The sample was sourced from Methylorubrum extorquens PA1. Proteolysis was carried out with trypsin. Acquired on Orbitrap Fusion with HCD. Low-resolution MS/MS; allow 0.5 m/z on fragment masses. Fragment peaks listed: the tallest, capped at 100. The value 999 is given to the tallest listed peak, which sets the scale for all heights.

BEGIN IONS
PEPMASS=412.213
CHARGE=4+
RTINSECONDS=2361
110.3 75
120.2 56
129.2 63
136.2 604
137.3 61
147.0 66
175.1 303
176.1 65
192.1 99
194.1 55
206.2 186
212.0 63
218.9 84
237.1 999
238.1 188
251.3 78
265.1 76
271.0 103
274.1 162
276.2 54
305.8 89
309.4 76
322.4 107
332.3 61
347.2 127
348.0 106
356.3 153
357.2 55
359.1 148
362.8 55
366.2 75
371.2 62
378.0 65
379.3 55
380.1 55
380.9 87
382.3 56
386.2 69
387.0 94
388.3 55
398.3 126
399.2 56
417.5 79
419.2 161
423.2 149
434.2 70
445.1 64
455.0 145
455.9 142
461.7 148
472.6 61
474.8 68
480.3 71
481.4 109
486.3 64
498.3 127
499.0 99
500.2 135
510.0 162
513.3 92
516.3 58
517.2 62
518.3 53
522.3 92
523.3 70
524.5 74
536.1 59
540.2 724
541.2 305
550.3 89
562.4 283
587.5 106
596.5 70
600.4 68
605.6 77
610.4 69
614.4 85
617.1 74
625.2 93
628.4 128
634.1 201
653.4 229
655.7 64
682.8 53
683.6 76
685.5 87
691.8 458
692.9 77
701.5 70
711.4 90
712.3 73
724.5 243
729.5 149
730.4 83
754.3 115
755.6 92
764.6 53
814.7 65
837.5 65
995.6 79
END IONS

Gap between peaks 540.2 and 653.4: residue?
The peaks are 113.2 apart, matching leucine or isoleucine (L/I) with residue mass 113.1.

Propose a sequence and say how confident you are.
TYDDRLQTLEHVR, probability 99%

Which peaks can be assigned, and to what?
175.1 -> y1 +R | 274.1 -> y2 +V | 206.2 -> y3^2 +H | 540.2 -> y4 +E | 653.4 -> y5 +L | 754.3 -> y6 +T | 995.6 -> y8 +LQ | 498.3 -> y8^2 | 423.2 -> y10^3 +DR | 691.8 -> y11^2 +D | 265.1 -> b2 +TY | 380.1 -> b3 +D | 522.3 -> y4-18 | 237.1 -> a2 | 634.1 -> y10^2 or b5-17 | 136.2 -> imm. Y | 541.2 -> y4 13C

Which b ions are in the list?
b2 and b3.

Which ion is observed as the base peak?
Ion a2 is the peak at m/z 237.1: the first 2 residues (TY), charge 1+, minus CO.